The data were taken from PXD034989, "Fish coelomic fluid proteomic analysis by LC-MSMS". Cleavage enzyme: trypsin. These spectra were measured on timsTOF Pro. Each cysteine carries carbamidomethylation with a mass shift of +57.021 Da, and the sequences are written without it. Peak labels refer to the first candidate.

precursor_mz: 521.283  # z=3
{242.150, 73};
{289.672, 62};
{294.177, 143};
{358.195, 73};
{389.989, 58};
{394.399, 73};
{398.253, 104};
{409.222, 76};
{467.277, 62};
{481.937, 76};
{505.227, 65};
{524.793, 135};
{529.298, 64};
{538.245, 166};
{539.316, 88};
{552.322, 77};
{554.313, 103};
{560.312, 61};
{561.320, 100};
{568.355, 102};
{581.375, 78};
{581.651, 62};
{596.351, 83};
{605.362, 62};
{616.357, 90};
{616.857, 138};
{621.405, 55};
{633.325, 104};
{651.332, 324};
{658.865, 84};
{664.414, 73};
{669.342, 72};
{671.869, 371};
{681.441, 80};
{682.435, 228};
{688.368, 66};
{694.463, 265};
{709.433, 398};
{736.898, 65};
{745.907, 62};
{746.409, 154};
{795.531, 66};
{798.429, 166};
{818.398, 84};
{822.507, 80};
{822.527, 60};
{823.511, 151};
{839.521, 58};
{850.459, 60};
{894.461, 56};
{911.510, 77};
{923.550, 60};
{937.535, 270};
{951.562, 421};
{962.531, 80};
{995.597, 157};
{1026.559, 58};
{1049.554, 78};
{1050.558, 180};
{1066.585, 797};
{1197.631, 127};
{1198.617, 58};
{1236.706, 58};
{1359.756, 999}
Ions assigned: 294.177 [y2], 538.245 [y4], 651.332 [y5], 962.531 [y8], 616.357 [y10²⁺], 1359.756 [y11], 745.907 [y12²⁺], 798.429 [b7], 911.510 [b8], 633.325 [y5-H2O], 746.409 [y6-H2O], 671.869 [y11-NH3²⁺], 736.898 [y12-H2O²⁺], 398.253 [int QLR], 505.227 [int IEDF], 554.313 [int PTLIE], 669.342 [int PTLIED]
ID: AMQLRPTLIEDFK
Estimated confidence: 99%
Molecular formula: C70H116N18O20S | Calculated mass: 1560.8334 Da | Bond coverage: 8 of 12 | Observed mass: 1560.827 Da